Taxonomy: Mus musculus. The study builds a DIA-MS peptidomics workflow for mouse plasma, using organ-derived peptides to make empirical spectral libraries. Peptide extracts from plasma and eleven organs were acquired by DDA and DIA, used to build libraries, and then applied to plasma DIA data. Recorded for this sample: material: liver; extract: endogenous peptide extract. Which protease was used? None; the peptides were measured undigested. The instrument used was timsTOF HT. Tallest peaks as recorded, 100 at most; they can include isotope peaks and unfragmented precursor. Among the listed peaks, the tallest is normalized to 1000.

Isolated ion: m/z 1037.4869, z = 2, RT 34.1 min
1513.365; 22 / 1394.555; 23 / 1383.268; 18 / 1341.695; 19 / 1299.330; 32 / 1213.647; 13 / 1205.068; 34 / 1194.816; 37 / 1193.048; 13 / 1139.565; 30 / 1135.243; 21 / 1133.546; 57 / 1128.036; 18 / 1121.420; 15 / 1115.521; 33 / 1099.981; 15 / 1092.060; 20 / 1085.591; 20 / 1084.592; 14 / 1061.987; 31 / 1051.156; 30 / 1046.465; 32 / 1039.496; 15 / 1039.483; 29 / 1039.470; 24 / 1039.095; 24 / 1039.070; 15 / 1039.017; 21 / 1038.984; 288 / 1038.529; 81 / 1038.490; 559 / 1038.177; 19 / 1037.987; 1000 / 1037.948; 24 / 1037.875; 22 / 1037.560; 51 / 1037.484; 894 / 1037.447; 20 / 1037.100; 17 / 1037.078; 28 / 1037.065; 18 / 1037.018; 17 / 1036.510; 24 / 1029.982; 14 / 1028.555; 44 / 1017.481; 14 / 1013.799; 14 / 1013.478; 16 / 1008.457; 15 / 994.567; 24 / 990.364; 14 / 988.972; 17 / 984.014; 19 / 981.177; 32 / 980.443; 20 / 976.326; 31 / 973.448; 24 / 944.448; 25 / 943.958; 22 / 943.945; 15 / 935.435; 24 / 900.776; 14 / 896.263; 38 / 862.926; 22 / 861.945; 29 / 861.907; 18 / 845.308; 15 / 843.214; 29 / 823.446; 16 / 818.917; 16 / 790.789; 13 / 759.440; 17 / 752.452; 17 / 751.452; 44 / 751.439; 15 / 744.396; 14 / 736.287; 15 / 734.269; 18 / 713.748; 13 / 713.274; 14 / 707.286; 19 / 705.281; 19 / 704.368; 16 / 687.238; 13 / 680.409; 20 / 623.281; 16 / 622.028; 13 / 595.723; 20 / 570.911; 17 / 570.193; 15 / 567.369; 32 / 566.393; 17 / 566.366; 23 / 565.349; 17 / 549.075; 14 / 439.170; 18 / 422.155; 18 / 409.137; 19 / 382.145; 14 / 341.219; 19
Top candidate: MGYSMYQEFWANPKPKP (fairly confident)
Mods: none; Protein: HIG1 domain family member 1A, mitochondrial (Higd1a, Q9JLR9); Residues: 79-95; Species: Mus musculus; Order not shown by the fragments: M1-Y3, M5-Y6, F9-W10, P13-K14, P15-P17
Matched peaks: 341.219 y3, 439.170 b4, 566.366 y5, 680.409 y6, 751.452 y7, 752.452 y7 iso1, 861.907 y14^2, 990.364 b8, 1037.484 parent^2, 1084.592 y9, 1213.647 y10, 1341.695 y11, 1394.555 b11